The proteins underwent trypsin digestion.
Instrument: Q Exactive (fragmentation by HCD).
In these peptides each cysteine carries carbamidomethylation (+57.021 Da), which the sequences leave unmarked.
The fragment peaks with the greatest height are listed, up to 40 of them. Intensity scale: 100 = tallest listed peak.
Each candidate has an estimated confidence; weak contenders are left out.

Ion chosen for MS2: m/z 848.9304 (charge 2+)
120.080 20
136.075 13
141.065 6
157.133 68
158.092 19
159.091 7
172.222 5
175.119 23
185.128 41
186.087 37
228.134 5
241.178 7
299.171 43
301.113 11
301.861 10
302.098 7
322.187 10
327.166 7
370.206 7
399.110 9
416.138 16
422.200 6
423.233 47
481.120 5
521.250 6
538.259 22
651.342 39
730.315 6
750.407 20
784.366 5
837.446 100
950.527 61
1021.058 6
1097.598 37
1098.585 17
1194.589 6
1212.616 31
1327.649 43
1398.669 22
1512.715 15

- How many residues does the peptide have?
  The peptide has 15 residues.

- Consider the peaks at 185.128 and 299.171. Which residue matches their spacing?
  Gap: 114.043 | Match: asparagine (N) | Residue mass: 114.043

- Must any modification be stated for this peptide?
  No, none to report.

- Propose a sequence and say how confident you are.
  AINADDFLSVLDTFR
Estimated confidence: very high

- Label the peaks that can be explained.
  120.080	F immonium
157.133	a2
158.092	y1-17
175.119	y1
185.128	b2
186.087	internal NA
228.134	internal IN
299.171	b3
301.113	internal NAD
302.098	internal ADD
322.187	y2
370.206	b4
416.138	internal NADD
423.233	y3
538.259	y4
651.342	y5
730.315	b7-17
750.407	y6
837.446	y7
950.527	y8
1097.598	y9
1212.616	y10
1327.649	y11
1398.669	y12
1512.715	y13

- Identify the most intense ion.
  The peak at m/z 837.446 comes from y7, that is, the last 7 residues (SVLDTFR), charge 1+.